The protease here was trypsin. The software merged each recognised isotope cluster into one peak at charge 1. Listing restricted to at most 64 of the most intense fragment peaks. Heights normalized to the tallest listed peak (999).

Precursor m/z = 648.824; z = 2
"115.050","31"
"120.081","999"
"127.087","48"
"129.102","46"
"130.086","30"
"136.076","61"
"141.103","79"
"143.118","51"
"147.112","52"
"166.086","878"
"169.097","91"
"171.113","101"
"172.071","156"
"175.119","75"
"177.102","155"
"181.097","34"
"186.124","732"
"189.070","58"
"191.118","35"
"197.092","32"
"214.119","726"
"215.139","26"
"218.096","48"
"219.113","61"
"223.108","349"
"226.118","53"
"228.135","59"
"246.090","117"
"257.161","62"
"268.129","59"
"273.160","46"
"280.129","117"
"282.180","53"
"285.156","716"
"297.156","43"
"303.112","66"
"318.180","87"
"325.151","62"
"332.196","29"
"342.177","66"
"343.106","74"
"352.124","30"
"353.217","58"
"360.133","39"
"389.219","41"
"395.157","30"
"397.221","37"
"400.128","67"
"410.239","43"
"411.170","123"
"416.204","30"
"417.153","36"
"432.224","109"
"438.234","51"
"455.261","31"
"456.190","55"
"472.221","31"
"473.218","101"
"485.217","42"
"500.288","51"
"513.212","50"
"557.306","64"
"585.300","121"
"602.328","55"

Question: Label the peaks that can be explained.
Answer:
mz,ion
166.09,y1
223.11,y2
280.13,y3
411.17,y4
214.12,b2
285.16,b3
432.22,b4
602.33,b6
197.09,b2-NH3
268.13,b3-NH3
585.30,b6-NH3
186.12,a2
257.16,a3
115.05,int(GG)
143.12,int(VA-CO)
171.11,int(VA)
172.07,int(GN)
189.07,int(MG)
191.12,int(AF-CO)
218.10,int(NM-CO)
219.11,int(AF)
228.14,int(GLG)
246.09,int(NM)
303.11,int(GNM)
318.18,int(VAF)
332.20,int(AFL)
342.18,int(GLGN)
360.13,int(GNMG)
389.22,int(AFLG)
120.08,imm. F

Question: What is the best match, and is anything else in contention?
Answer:
#1 NVAFLGLGNMGGF | 0.99

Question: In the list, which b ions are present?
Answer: b2, b3, b4 and b6.